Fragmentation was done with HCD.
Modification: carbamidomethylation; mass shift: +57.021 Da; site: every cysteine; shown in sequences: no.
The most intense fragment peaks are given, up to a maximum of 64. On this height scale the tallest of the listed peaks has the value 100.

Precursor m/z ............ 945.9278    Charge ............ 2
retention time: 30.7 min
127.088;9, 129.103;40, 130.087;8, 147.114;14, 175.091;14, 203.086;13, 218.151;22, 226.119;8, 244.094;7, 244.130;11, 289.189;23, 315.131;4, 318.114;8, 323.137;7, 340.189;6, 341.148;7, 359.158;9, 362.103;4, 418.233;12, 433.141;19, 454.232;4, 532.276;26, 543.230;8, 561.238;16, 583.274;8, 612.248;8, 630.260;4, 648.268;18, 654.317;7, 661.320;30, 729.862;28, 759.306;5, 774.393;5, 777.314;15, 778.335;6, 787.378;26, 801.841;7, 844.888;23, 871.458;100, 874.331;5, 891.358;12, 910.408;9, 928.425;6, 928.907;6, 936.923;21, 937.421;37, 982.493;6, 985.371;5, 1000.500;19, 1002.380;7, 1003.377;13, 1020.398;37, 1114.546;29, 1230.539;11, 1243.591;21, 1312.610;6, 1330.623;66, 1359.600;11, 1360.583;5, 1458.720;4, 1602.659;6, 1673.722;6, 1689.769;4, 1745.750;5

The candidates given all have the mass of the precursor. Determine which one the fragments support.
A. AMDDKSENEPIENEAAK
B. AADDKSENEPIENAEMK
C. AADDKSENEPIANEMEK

AMDDKSENEPIENEAAK, choice A. Match counts for b and y ions: 28 for A, 2 for B and 2 for C.

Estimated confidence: 99%
Fragment ions: 129.103 y1-H2O | 130.087 y1-NH3 | 147.114 y1 | 175.091 a2 | 203.086 b2 | 218.151 y2 | 244.094 int(EN) | 244.130 int(DK) | 289.189 y3 | 315.131 int(NEA) | 318.114 b3 | 323.137 int(NEP-H2O) | 340.189 int(EPI) | 341.148 int(NEP) | 359.158 int(DDK) | 362.103 int(MDD) | 418.233 y4 | 433.141 b4 | 454.232 int(NEPI) | 532.276 y5 | 543.230 b5-H2O | 561.238 b5 | 583.274 int(PIENE) | 630.260 b6-H2O | 648.268 b6 | 654.317 int(PIENEA) | 661.320 y6 | 729.862 y13(2+) | 759.306 b7-H2O | 777.314 b7 | 787.378 y14(2+) | 801.841 b14(2+) | 844.888 y15(2+) | 871.458 y8 | 874.331 b8-NH3 | 891.358 b8 | 910.408 y16(2+) | 936.923 parent-H2O(2+) | 937.421 parent-NH3(2+) | 982.493 y9-H2O | 1000.500 y9 | 1003.377 b9-NH3 | 1020.398 b9 | 1114.546 y10 | 1230.539 b11 | 1243.591 y11 | 1312.610 y12-H2O | 1330.623 y12 | 1458.720 y13 | 1602.659 b14 | 1673.722 b15